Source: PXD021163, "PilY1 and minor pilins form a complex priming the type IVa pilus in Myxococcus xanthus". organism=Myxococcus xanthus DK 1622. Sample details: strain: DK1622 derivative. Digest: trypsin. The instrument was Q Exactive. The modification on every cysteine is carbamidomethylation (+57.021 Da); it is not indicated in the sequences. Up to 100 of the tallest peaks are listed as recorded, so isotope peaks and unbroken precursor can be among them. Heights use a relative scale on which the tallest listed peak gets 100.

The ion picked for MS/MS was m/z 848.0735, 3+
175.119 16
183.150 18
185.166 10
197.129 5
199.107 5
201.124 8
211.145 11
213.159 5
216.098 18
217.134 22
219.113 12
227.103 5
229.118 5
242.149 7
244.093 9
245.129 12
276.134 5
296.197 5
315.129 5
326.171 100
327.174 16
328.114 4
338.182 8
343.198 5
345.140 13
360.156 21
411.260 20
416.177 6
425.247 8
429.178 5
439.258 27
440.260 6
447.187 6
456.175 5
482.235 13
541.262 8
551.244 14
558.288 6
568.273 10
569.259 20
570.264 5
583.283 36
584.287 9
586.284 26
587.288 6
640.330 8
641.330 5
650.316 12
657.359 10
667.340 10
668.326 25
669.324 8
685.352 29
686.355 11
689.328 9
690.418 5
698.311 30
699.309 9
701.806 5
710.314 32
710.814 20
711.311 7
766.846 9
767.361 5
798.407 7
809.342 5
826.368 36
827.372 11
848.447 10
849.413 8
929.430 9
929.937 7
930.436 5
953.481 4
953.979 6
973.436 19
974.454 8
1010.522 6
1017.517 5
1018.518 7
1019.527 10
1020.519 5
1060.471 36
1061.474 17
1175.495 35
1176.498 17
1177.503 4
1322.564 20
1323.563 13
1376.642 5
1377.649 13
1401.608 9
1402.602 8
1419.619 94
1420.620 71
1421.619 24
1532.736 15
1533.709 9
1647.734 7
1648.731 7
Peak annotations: 175.119 (y1); 338.182 (y2); 482.235 (y4); 583.283 (y5); 698.311 (y6); 826.368 (y7); 973.436 (y8); 1060.471 (y9); 1175.495 (y10); 1322.564 (y11); 1419.619 (y12); 710.314 (y12^2); 766.846 (y13^2); 1647.734 (y14); 929.430 (y16^2); 216.098 (b2); 345.140 (b3); 416.177 (b4); 586.284 (b6); 685.352 (b7); 1010.522 (b10); 809.342 (y7-NH3); 1401.608 (y12-H2O); 701.806 (y12-NH3^2); 328.114 (b3-NH3); 456.175 (b5-NH3); 568.273 (b6-H2O); 569.259 (b6-NH3); 667.340 (b7-H2O); 668.326 (b7-NH3); 558.288 (a6); 657.359 (a7); 183.150 (internal PL-CO); 185.166 (internal LV-CO); 197.129 (internal VP); 201.124 (internal LD-CO); 211.145 (internal PL); 213.159 (internal LV); 217.134 (internal PF-CO); 229.118 (internal LD); 242.149 (internal AGL); 244.093 (internal NE); 245.129 (internal PF); 276.134 (internal FQ); 315.129 (internal NEA); 326.171 (internal PLD); 360.156 (internal PFD); 439.258 (internal PLDL); 447.187 (internal PFDS); 327.174 (internal PLD isotope); 440.260 (internal PLDL isotope); 570.264 (b6-NH3 isotope); 584.287 (y5 isotope); 587.288 (b6 isotope); 669.324 (b7-NH3 isotope); 686.355 (b7 isotope); 699.309 (y6 isotope); 710.814 (y12^2 isotope); 711.311 (y12^2 2nd isotope); 827.372 (y7 isotope); 929.937 (y16^2 isotope); 930.436 (y16^2 2nd isotope); 1061.474 (y9 isotope); 1176.498 (y10 isotope); 1177.503 (y10 2nd isotope); 1323.563 (y11 isotope); 1402.602 (y12-H2O isotope); 1420.620 (y12 isotope); 1421.619 (y12 2nd isotope); 1648.731 (y14 isotope)
Leading candidate: TNEAGLVPLDLPFDSFQDTGSYR [0.99]
Modified residues: none | Formula: C113H168N28O39 | Monoisotopic mass: 2541.2023 Da | Intensity explained: 83% | Bonds covered: 18 of 22 | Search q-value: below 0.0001 | Observed mass: 2541.199 Da